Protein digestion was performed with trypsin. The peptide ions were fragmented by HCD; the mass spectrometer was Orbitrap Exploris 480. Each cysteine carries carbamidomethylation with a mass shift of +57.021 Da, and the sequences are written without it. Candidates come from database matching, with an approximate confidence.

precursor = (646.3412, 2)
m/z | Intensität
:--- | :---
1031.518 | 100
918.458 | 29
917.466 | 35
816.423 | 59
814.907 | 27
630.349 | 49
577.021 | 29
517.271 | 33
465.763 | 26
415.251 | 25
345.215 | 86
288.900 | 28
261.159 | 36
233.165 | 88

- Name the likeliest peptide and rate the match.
  IFNTWLGDPTK, confident

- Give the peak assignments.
  345.215 (y3), 517.271 (y5), 630.349 (y6), 816.423 (y7), 917.466 (y8), 1031.518 (y9), 261.159 (b2), 233.165 (a2)

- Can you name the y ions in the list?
  y3, y5, y6, y7, y8 and y9.

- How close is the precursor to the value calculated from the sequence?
  The deviation from the calculated m/z of 646.3377 is +5.4 ppm.

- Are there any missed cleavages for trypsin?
  None.

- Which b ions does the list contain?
  b2.